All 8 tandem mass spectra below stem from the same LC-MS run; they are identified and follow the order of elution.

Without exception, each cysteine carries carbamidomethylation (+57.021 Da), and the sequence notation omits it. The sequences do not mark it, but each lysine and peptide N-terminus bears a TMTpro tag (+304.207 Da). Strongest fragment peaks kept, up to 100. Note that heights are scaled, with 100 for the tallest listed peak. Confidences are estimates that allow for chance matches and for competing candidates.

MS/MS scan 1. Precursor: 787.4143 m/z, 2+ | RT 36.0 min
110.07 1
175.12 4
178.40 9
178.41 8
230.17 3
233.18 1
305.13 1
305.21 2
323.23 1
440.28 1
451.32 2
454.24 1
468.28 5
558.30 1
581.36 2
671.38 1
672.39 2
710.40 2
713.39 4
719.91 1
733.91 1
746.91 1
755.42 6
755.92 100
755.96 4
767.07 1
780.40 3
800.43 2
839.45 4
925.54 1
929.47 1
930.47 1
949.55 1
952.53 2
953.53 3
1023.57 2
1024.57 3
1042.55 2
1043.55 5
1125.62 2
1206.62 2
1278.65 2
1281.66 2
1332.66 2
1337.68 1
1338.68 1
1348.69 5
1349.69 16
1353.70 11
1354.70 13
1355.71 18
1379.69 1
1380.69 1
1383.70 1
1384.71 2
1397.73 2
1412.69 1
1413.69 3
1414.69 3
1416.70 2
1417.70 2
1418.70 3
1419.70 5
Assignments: 175.12 y1, 305.13 y2-NH3, 305.21 intact tag, 440.28 a1, 468.28 b1, 558.30 y5-CH4SO, 581.36 b2, 671.38 y6-CH4SO, 710.40 b3, 755.42 parent-CH4SO(2+), 800.43 y7-CH4SO, 839.45 b4, 929.47 y8-CH4SO, 930.47 y8-CH4SO 13C, 952.53 b5, 1023.57 b6, 1042.55 y9-CH4SO
Likeliest peptide: YLEEIATQM(ox)R
Posterior probability: 90%
Elemental formula: C62[13C]7H113N15[15N]2O22S
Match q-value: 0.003

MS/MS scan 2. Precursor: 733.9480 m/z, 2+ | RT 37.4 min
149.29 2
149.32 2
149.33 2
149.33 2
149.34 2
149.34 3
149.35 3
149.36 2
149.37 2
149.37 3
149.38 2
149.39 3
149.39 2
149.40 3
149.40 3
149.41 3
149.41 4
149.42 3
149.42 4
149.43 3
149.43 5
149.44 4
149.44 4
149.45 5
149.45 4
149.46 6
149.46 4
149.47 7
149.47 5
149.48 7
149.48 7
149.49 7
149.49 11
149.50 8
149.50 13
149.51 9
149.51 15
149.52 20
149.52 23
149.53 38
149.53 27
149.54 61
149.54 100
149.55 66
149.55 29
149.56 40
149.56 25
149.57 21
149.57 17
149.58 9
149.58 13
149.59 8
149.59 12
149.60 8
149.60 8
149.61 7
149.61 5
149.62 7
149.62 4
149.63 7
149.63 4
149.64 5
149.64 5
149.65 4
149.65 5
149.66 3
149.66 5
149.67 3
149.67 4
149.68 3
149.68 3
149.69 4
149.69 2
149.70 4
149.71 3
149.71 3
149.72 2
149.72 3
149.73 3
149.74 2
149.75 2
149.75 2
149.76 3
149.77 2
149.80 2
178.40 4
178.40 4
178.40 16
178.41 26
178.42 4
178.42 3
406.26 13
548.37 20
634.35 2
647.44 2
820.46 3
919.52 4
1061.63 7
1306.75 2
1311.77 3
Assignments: 406.26 b1, 548.37 y2, 634.35 b3, 647.44 y3, 820.46 b5, 919.52 b6, 1061.63 y7
Likeliest peptide: TPMVSVPK
Posterior probability: 90%
Elemental formula: C54[13C]14H117N11[15N]4O17S
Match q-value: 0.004

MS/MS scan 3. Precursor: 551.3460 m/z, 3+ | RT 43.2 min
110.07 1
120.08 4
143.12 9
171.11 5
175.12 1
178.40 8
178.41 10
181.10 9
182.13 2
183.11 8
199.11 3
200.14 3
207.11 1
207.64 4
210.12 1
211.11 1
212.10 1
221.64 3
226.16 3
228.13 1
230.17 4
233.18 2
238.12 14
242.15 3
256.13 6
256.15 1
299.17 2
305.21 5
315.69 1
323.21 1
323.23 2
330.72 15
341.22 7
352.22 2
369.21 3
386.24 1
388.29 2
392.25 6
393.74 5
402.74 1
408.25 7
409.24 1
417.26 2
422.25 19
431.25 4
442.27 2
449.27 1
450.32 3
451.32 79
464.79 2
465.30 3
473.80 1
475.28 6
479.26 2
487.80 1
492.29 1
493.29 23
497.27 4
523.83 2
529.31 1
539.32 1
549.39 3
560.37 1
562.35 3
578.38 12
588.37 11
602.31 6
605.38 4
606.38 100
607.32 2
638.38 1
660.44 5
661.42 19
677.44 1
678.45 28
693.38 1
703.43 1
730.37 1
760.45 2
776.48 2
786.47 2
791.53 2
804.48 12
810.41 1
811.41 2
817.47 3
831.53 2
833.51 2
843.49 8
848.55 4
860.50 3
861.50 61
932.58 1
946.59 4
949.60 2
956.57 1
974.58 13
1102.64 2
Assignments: 143.12 int GI-CO, 171.11 int GI, 181.10 int PT-H2O, 199.11 int PT, 200.14 int QV-CO, 226.16 y1(2+), 228.13 int QV, 238.12 int PTG-H2O, 242.15 int IQ, 256.13 int PTG, 299.17 int GIQ, 305.21 intact tag, 341.22 int IQV, 369.21 int LPTG, 392.25 b1, 451.32 y1, 465.30 a2, 475.28 b2-H2O, 493.29 b2, 497.27 int PTGIQ, 523.83 y7(2+), 578.38 a3, 588.37 b3-H2O, 606.38 b3, 660.44 y3-H2O, 661.42 y3-NH3, 678.45 y3, 703.43 b4, 776.48 a5, 786.47 b5-H2O, 791.53 y4, 804.48 b5, 831.53 y5-NH3, 833.51 a6, 843.49 b6-H2O, 848.55 y5, 861.50 b6, 932.58 y6-NH3, 946.59 a7, 949.60 y6, 956.57 b7-H2O, 974.58 b7, 1102.64 b8
Likeliest peptide: STLPTGIQVK
Posterior probability: 99%
Elemental formula: C62[13C]14H132N14[15N]4O21
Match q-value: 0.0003

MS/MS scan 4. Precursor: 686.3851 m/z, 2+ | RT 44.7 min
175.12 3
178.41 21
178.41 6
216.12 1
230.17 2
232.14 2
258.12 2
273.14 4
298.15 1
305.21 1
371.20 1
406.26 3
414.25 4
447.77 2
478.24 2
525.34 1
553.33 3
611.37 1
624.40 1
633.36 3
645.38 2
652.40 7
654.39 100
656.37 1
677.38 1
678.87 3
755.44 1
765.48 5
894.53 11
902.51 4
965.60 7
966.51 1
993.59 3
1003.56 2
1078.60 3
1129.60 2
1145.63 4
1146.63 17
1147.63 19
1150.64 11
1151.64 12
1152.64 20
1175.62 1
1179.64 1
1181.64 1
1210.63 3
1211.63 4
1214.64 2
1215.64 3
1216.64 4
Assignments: 175.12 y1, 232.14 y2, 305.21 intact tag, 406.26 b1, 414.25 y4-CH4SO, 478.24 y4, 525.34 a2, 553.33 b2, 624.40 a3, 652.40 b3, 654.39 parent-CH4SO(2+), 656.37 y6-CH4SO, 677.38 parent-H2O(2+), 755.44 y7-CH4SO, 765.48 b4, 894.53 b5, 902.51 y8-CH4SO, 965.60 a6, 966.51 y8, 993.59 b6, 1179.64 b8-H2O
Likeliest peptide: TFVLEVM(ox)GR
Posterior probability: 90%
Elemental formula: C55[13C]7H103N13[15N]2O17S
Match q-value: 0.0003

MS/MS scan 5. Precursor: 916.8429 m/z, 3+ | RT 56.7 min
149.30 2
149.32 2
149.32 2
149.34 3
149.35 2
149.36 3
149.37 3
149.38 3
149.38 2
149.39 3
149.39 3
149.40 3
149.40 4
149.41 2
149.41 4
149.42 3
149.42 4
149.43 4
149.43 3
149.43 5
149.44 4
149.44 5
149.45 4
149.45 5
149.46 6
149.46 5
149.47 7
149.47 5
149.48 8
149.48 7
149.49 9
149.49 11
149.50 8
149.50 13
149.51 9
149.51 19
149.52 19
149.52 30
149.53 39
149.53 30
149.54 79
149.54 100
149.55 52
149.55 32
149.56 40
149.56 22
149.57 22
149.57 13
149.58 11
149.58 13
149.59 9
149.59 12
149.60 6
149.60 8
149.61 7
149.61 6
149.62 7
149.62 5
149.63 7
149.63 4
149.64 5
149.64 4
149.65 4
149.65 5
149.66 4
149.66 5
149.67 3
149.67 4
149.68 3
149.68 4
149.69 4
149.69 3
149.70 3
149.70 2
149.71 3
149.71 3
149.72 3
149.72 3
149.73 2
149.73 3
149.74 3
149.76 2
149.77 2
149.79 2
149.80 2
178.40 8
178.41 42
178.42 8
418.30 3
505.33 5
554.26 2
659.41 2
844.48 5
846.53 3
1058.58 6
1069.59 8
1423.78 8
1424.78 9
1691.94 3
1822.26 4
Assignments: 418.30 b1, 505.33 b2, 659.41 b4, 844.48 y7, 1058.58 b8, 1069.59 y9, 1423.78 y13, 1424.78 y13 13C
Likeliest peptide: LSPGPSSQPGLPGSLPQPPQPLHR
Posterior probability: 90%
Elemental formula: C117[13C]7H199N33[15N]2O35
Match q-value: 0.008

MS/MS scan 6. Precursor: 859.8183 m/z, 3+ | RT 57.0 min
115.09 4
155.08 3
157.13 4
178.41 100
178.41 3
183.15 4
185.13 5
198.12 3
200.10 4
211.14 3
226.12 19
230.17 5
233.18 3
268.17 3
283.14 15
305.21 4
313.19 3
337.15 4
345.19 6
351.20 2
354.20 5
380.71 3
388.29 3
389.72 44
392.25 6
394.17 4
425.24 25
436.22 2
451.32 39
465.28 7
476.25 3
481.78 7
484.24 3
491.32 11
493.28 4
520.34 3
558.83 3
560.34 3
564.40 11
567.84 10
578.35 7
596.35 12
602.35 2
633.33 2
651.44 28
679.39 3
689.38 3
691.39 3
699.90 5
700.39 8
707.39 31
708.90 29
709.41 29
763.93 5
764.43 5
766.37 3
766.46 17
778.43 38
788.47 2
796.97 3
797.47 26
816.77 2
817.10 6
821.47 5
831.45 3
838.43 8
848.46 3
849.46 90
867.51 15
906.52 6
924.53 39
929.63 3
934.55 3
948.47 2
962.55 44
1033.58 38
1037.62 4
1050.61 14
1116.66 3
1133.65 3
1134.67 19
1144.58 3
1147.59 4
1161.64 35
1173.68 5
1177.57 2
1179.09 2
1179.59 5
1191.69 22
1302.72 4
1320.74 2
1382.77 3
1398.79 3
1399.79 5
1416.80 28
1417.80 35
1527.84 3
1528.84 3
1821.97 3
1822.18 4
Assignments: 155.08 int GP, 157.13 int AL-CO, 183.15 int PL-CO, 185.13 int AL, 198.12 int QP-CO, 200.10 int AQ, 211.14 int PL, 226.12 int QP, 268.17 int GPL, 283.14 int PQG, 305.21 intact tag, 313.19 int LAQ, 392.25 b1, 451.32 y1, 484.24 int PLGTD, 491.32 b2, 493.28 int PQGPL, 558.83 y8-H2O(2+), 560.34 b3-H2O, 564.40 y2, 567.84 y8(2+), 578.35 b3, 596.35 y9(2+), 651.44 y3, 679.39 a4, 689.38 b4-H2O, 699.90 y11-H2O(2+), 700.39 y11-NH3(2+), 707.39 b4, 708.90 y11(2+), 709.41 y11(2+) 13C, 763.93 y12-H2O(2+), 764.43 y12-H2O(2+) 13C, 766.46 y4, 778.43 b5, 821.47 a6, 831.45 b6-H2O, 849.46 b6, 867.51 y5, 906.52 y6-H2O, 924.53 y6, 934.55 a7, 962.55 b7, 1033.58 b8, 1037.62 y7, 1116.66 y8-H2O, 1133.65 a9, 1134.67 y8, 1161.64 b9, 1173.68 y9-H2O, 1191.69 y9, 1302.72 y10-NH3, 1398.79 y11-H2O, 1399.79 y11-H2O 13C, 1416.80 y11, 1417.80 y11 13C, 1527.84 y12-NH3, 1528.84 y12-NH3 13C
Likeliest peptide: SVSEAALAQPQGPLGTDSLK
Posterior probability: 99%
Elemental formula: C100[13C]14H191N25[15N]4O37
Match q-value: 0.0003

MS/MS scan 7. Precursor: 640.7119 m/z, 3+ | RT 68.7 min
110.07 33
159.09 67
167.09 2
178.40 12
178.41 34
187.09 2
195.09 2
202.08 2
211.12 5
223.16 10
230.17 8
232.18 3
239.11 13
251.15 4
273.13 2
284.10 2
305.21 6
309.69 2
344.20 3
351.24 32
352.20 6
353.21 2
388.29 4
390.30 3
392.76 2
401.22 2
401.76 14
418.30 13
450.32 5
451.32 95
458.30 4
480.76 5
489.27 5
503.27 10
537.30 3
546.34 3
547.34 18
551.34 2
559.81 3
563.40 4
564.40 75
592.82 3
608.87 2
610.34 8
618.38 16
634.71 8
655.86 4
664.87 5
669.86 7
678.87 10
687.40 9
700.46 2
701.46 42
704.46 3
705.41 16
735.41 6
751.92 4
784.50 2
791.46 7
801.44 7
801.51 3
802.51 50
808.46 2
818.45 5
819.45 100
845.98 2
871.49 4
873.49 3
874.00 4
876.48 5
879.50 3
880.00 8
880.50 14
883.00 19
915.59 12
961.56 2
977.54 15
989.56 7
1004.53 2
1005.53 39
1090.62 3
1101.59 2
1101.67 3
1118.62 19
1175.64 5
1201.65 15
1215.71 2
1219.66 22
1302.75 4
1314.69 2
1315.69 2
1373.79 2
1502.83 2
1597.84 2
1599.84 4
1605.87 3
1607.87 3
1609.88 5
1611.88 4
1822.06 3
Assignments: 110.07 Imm-H, 159.09 Imm-W, 202.08 int SN, 211.12 int TH-CO, 223.16 int HI-CO, 239.11 int TH, 251.15 int HI, 305.21 intact tag, 351.24 y3(2+), 352.20 int LTH, 390.30 a1, 392.76 y4-H2O(2+), 401.76 y4(2+), 418.30 b1, 451.32 y1, 458.30 y5(2+), 547.34 b2, 551.34 y6(2+), 564.40 y2, 618.38 b3, 634.71 parent-H2O(3+), 669.86 b9-H2O(2+), 678.87 b9(2+), 687.40 y9(2+), 701.46 y3, 705.41 b4, 735.41 b10(2+), 751.92 y10(2+), 784.50 y4-H2O, 791.46 a5, 801.44 b5-H2O, 802.51 y4, 819.45 b5, 915.59 y5, 977.54 a6, 1005.53 b6, 1090.62 a7, 1101.59 b7-NH3, 1101.67 y6, 1118.62 b7, 1201.65 b8-H2O, 1215.71 y7, 1219.66 b8, 1302.75 y8, 1373.79 y9, 1502.83 y10
Likeliest peptide: LEASNWLTHIK
Posterior probability: 99%
Elemental formula: C76[13C]14H144N18[15N]4O23
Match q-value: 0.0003

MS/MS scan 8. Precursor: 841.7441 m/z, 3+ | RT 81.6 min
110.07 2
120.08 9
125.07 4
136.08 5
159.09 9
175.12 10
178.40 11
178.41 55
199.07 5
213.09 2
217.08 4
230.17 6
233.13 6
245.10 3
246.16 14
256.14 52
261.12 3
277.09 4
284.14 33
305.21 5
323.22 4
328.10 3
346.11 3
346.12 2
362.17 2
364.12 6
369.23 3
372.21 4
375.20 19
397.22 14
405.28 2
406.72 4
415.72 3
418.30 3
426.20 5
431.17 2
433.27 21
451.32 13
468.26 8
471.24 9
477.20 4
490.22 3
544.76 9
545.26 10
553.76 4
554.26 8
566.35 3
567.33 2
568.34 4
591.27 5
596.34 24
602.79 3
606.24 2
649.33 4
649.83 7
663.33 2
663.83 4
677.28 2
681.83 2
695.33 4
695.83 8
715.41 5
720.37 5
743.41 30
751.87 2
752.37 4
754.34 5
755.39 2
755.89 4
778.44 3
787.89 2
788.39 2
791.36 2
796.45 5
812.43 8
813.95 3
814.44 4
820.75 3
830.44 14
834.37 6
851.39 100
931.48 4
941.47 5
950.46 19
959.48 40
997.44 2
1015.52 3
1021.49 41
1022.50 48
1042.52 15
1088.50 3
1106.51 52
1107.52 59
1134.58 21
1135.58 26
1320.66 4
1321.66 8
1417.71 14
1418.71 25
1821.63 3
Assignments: 120.08 Imm-F, 136.08 Imm-Y, 159.09 Imm-W, 175.12 y1, 199.07 int SE-H2O, 217.08 int SE, 233.13 int PY-CO, 245.10 int M(ox)P, 246.16 y2, 256.14 int PW-CO, 261.12 int PY, 277.09 int EM(ox), 284.14 int PW, 305.21 intact tag, 346.11 int SEM(ox)-H2O, 346.12 int TDE, 362.17 int PYT, 364.12 int SEM(ox), 375.20 y3, 397.22 int PWL, 405.28 a1, 426.20 y7(2+), 431.17 int M(ox)PW, 433.27 b1, 468.26 int PWLA, 477.20 int PYTD, 490.22 y4, 567.33 int PWLAV, 568.34 a2, 591.27 y5, 596.34 b2, 606.24 int PYTDE, 677.28 int PYTDEA, 715.41 a3, 743.41 b3, 754.34 y6, 812.43 b4-H2O, 830.44 b4, 834.37 y7-NH3, 851.39 y7, 931.48 a5, 941.47 b5-H2O, 950.46 y8, 959.48 b5, 1021.49 y9, 1022.50 y9 13C, 1042.52 b6-CH4SO, 1088.50 b6-H2O, 1106.51 b6, 1107.52 b6 13C, 1134.58 y10, 1135.58 y10 13C, 1320.66 y11, 1417.71 y12
Likeliest peptide: QYFSEM(ox)PWLAVPYTDEAR
Posterior probability: 99%
Elemental formula: C110[13C]7H168N24[15N]2O34S
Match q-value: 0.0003

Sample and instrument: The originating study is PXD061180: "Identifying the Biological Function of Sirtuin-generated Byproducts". Sample species: Homo sapiens. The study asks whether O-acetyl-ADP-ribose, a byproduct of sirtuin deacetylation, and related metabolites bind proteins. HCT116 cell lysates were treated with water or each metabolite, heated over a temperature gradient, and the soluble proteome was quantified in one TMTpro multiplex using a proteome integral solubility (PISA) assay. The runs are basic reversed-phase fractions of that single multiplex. Sample details: strain: HCT116; material: cell lysate; extract: soluble fraction after 48-58 °C heat gradient; multiplexed treatments: water control, O-acetyl-ADP-ribose, ADP-ribose, nicotinamide, NAD, AMP (1 mM each). For digestion, trypsin was used. Fragmentation: HCD; instrument: Orbitrap Fusion Lumos.